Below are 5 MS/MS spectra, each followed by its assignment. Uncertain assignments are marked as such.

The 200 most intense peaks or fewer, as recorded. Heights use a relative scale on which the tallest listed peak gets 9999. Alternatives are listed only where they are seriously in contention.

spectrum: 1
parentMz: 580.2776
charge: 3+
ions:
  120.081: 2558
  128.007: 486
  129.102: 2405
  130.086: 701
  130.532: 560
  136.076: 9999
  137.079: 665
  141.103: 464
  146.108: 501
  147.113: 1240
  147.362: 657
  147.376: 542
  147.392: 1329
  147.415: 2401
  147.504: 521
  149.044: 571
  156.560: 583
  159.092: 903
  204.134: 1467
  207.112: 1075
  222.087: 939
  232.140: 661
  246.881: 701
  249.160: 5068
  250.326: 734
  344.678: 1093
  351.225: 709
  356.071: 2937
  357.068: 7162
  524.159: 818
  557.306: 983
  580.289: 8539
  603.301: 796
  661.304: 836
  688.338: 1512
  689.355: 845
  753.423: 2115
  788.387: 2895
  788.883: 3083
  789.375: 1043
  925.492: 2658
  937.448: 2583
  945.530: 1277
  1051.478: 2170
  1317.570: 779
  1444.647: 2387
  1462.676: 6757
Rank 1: YLERPYDNPNSWGK (confidence 90%)
Elemental formula: C79H111N21O24; Backbone bonds with an ion: 6 of 13; Precursor neutral mass: 1737.811 Da
Fragment ions: 129.102 y1-H2O, 130.086 y1-NH3, 136.076 Y immonium, 137.079 Y immonium isotope, 147.113 y1, 159.092 W immonium, 204.134 y2, 249.160 a2, 344.678 y6(2+), 688.338 y6, 788.387 y13(2+), 788.883 y13(2+) isotope, 937.448 b7, 1051.478 b8, 1444.647 y12-H2O, 1462.676 y12

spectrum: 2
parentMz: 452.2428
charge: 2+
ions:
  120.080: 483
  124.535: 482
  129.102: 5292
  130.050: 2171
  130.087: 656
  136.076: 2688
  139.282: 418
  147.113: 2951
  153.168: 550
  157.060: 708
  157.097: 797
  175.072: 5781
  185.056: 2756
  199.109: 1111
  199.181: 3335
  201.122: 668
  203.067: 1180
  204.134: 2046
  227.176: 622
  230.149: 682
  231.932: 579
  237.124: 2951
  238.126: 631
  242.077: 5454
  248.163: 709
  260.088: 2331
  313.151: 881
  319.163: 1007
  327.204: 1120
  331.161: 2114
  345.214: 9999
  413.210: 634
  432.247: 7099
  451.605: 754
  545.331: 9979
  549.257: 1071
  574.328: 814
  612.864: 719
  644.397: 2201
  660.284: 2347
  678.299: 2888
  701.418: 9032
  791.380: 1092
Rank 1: DSGVISPTK (confidence 99%)
Elemental formula: C38H66N10O15; Backbone bonds with an ion: 7 of 8; Precursor neutral mass: 902.471 Da
Fragment ions: 129.102 y1-H2O, 130.087 y1-NH3, 147.113 y1, 157.097 internal GV, 175.072 a2, 185.056 b2-H2O, 199.109 internal PT, 201.122 internal IS, 203.067 b2, 230.149 y2-H2O, 242.077 b3-H2O, 248.163 y2, 260.088 b3, 327.204 y3-H2O, 345.214 y3, 432.247 y4, 545.331 y5, 644.397 y6, 701.418 y7

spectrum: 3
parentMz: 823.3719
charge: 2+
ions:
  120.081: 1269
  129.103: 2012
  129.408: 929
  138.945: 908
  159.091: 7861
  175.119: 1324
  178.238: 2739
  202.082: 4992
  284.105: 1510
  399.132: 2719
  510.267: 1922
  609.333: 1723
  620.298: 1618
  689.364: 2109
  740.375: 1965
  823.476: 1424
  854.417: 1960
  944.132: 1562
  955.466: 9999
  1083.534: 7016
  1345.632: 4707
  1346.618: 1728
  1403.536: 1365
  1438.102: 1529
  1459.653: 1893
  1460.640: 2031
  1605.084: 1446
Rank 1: WNDFQTNMVTSFR (confidence 99%)
Elemental formula: C73H104N20O22S; Backbone bonds with an ion: 9 of 12; Precursor neutral mass: 1644.729 Da
Fragment ions: 120.081 F immonium, 159.091 W immonium, 175.119 y1, 284.105 b2-NH3, 399.132 b3-NH3, 510.267 y4, 609.333 y5, 740.375 y6, 854.417 y7, 955.466 y8, 1083.534 y9, 1345.632 y11, 1459.653 y12

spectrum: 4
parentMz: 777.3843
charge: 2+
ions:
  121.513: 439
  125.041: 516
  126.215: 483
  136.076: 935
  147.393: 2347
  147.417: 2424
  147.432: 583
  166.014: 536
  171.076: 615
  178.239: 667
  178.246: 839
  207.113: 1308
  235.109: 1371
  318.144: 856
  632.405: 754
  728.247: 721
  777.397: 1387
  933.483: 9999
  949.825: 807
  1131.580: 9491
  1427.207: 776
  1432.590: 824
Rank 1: YATSPTPSLSNYPR (confidence 60%)
Precursor neutral mass: 1552.754 Da
Fragment ions: 136.076 Y immonium, 207.113 a2, 235.109 b2, 318.144 b3-H2O, 933.483 y8, 1131.580 y10

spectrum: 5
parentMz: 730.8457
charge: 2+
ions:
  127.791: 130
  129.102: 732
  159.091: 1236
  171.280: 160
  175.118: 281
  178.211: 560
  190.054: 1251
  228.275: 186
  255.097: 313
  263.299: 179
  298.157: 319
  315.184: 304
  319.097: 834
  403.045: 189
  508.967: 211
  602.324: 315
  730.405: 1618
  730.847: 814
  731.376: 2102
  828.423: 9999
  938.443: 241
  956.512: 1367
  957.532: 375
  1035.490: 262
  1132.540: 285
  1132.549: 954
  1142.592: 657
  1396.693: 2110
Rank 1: [Acetyl]-M[Oxidation]EWKPEQEGLR (confidence 99%)
Elemental formula: C63H97N17O21S; Backbone bonds with an ion: 6 of 10; Precursor neutral mass: 1459.677 Da
Fragment ions: 159.091 W immonium, 175.118 y1, 190.054 b1, 255.097 b2-CH4SO, 315.184 internal WK, 319.097 b2, 602.324 y5, 730.847 prec(2+), 828.423 y7, 956.512 y8, 1142.592 y9

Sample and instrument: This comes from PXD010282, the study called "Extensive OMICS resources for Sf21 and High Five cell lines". The study's record names Spodoptera frugiperda and Trichoplusia ni. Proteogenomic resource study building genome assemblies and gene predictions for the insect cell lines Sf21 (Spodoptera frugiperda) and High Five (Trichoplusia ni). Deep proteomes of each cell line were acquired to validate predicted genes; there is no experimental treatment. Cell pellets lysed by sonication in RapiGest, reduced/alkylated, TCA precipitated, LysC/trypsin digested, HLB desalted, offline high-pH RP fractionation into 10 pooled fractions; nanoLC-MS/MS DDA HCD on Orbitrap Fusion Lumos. Protease for the digest: trypsin. Note that fragments of known charge are reported as if singly charged.